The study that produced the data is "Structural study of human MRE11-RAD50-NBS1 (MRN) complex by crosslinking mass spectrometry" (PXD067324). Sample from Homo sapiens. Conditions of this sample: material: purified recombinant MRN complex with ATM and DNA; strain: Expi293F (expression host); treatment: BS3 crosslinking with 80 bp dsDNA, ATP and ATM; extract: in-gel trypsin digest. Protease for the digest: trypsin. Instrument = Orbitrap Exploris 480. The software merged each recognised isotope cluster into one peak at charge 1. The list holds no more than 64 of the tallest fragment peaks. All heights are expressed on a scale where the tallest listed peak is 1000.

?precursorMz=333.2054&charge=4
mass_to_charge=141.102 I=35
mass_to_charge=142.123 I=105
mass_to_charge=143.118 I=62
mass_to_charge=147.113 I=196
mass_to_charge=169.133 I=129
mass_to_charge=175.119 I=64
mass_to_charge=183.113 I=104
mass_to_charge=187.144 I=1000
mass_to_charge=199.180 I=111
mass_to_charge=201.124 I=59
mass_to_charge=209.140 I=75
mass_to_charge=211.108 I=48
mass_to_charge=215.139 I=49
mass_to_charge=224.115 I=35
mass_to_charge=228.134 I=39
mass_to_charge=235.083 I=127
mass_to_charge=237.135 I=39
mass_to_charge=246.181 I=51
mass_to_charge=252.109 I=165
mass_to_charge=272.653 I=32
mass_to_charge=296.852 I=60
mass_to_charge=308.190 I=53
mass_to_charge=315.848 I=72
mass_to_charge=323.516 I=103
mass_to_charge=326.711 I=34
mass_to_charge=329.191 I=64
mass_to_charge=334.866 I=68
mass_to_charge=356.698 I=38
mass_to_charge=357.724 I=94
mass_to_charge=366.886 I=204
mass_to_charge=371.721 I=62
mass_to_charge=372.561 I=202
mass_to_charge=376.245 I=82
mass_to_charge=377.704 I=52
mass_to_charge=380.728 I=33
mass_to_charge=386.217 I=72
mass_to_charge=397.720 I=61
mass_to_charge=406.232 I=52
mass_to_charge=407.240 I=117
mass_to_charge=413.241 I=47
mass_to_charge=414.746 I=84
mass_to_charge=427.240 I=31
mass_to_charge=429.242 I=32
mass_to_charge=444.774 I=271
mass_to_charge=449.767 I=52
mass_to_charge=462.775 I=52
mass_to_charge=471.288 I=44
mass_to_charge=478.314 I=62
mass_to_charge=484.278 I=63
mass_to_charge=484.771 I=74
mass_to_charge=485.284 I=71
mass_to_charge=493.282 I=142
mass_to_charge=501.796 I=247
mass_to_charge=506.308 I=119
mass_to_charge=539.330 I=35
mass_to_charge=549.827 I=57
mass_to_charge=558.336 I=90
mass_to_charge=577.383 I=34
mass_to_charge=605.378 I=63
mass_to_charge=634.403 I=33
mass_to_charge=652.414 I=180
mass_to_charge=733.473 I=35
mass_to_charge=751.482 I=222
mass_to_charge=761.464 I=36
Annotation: y1 at 147.11 | y2 at 246.18 | y4 at 539.33 | y5 at 652.41 | y5 2+ at 326.71 | y6 at 751.48 | y6 2+ at 376.25 | y7 2+ at 444.77 | y7 3+ at 296.85 | y8 2+ at 501.80 | y8 3+ at 334.87 | y9 2+ at 558.34 | y9 3+ at 372.56 | b2 at 215.14 | b8 2+ at 493.28 | b8 3+ at 329.19 | y9-NH3 2+ at 549.83 | b8-H2O 2+ at 484.28 | b8-NH3 2+ at 484.77 | a2 at 187.14 | internal HV-CO at 209.14 | internal NH-CO at 224.12 | internal LN at 228.13 | internal HV at 237.14 | internal NH at 252.11 | internal VLH(cam) at 407.24 | internal VLH(cam)V at 506.31
Rank 1: TILNHVLH(cam)VVK
Confidence: fairly confident
Alternative assignments: none close
PTMs: carbamidomethylation on H8 | Formula: C61H104N18O15 | Precursor error: -0.3 ppm | Share of listed intensity explained: 61% | Bonds covered: 9 of 10 | Protein: Serine-protein kinase ATM (ATM, Q13315)